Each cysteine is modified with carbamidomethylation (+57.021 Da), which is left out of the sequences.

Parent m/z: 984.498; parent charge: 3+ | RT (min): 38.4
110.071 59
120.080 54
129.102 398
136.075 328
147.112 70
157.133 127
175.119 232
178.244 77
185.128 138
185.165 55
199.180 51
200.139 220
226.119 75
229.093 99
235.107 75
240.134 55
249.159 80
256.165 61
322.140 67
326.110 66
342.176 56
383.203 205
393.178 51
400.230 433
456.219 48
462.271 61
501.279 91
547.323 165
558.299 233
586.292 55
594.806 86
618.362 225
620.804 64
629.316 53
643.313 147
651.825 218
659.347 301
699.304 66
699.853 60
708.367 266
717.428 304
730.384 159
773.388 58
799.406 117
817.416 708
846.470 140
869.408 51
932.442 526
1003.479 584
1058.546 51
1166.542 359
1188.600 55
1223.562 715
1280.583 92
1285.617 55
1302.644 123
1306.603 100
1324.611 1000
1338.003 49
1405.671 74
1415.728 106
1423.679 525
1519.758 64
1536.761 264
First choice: ALAKYAVENNNNLLVTGYADSATGTPQR 0.99
Matched intensity: 87%; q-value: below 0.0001; Protein: Cell envelope biogenesis protein OmpA (CUB97_07090, A0A2M8MBD6); Neutral mass: 2950.472 Da
Explained peaks:
  136.075 Y immonium
  157.133 a2+
  175.119 y1+
  185.128 b2+
  200.139 internal-AK
  226.119 internal-PQ
  229.093 internal-NN
  235.107 internal-YA
  256.165 b3+
  322.140 internal-TGY
  342.176 internal-NNL
  383.203 y3-NH3+
  393.178 internal-TGYA
  400.230 y3+
  456.219 internal-NNNL
  462.271 internal-KYAV
  501.279 y4+
  547.323 b5+
  558.299 y5+
  586.292 b11-NH3++
  594.806 b11++
  618.362 b6+
  643.313 b12-NH3++
  651.825 b12++
  659.347 y6+
  699.853 b13-NH3++
  708.367 b13++
  717.428 b7+
  730.384 y7+
  799.406 y8-H2O+
  817.416 y8+
  846.470 b8+
  932.442 y9+
  1003.479 y10+
  1166.542 y11+
  1188.600 b11+
  1223.562 y12+
  1285.617 b12-NH3+
  1302.644 b12+
  1306.603 y13-H2O+
  1324.611 y13+
  1405.671 y14-H2O+
  1415.728 b13+
  1423.679 y14+
  1536.761 y15+

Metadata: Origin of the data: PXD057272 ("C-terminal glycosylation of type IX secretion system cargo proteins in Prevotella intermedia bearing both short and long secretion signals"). Source species: Prevotella intermedia ATCC 25611 = DSM 20706. Conditions of this sample: strain: ATCC 25611; medium: brain-heart infusion and tryptic soy broth with hemin, vitamin K and cysteine; time: 24 h growth. Proteins were subjected to digestion with trypsin. The mass spectrometer used for acquisition was Orbitrap Fusion Lumos.